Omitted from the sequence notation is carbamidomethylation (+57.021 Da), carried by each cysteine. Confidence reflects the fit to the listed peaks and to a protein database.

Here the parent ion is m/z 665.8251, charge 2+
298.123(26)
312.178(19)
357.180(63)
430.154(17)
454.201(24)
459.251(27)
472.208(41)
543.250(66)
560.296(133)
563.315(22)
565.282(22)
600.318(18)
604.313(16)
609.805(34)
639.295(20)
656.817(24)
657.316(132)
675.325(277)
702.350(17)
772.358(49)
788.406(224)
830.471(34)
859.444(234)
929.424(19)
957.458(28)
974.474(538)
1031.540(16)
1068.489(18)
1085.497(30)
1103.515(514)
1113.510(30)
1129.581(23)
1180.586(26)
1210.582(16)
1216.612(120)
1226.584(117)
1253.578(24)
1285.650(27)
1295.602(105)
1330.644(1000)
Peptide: NLEDALDTFHR
Probability correct: 99%
Mods: none; Chemical formula: C57H87N17O20; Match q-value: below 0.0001; Measured neutral mass: 1329.636 Da; Order taken from the database: H10-R11
Fragment annotation: 312.178 -> y2; 357.180 -> b3; 454.201 -> b4-H2O; 459.251 -> y3; 472.208 -> b4; 543.250 -> b5; 560.296 -> y4; 639.295 -> b6-NH3; 656.817 -> prec-H2O(2+); 657.316 -> prec-NH3(2+); 675.325 -> y5; 788.406 -> y6; 859.444 -> y7; 957.458 -> y8-NH3; 974.474 -> y8; 1085.497 -> y9-H2O; 1103.515 -> y9; 1216.612 -> y10; 1330.644 -> prec

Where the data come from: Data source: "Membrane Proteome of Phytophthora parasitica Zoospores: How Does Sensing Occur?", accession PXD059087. The biological source of the sample is Phytophthora nicotianae. Sample details: material: zoospore flagella membrane fraction; time: zoospore stage; medium: V8 liquid medium, then 2% water agar for 7 days, zoospores released in water; extract: membrane-enriched (Mem-PER), SDS-PAGE gel band in-gel tryptic digest. The enzyme used for digestion was trypsin. Instrument: timsTOF Pro.